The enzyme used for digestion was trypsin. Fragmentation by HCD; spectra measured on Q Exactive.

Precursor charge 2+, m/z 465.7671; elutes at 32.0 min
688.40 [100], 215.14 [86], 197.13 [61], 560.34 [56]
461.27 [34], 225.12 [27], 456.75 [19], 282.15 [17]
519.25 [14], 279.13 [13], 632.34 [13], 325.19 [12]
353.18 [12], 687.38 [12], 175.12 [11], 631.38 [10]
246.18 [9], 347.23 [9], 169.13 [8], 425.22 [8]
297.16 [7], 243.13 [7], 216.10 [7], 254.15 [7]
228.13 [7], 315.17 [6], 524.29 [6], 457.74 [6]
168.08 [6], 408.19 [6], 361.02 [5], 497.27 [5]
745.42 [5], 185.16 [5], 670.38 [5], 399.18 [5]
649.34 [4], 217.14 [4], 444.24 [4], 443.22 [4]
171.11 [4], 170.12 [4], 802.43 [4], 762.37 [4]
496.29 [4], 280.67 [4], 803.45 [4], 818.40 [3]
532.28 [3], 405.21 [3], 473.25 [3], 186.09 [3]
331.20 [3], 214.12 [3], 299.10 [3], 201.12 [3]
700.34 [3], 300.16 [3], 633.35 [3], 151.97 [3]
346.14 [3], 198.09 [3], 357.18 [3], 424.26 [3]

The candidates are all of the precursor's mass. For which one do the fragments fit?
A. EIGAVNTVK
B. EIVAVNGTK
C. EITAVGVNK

EIGAVNTVK, choice A.

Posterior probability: 0.99
Peak labels: 171.11 is IG internal, 198.09 is NT-H2O internal, 201.12 is TV internal, 214.12 is VN internal, 215.14 is a2, 216.10 is NT internal, 225.12 is b2-H2O, 228.13 is GAV internal, 243.13 is b2, 246.18 is y2, 280.67 is y5++, 282.15 is b3-H2O, 297.16 is VNT-H2O internal, 300.16 is b3, 315.17 is VNT internal, 347.23 is y3, 353.18 is b4-H2O, 444.24 is y4-NH3, 461.27 is y4, 560.34 is y5, 631.38 is y6, 688.40 is y7
Probably co-isolated: QGIINTER, charge 2, m/z 465.75; its peaks: 175.12 is y1, 186.09 is b2, 405.21 is y3, 519.25 is y4, 632.34 is y5, 745.42 is y6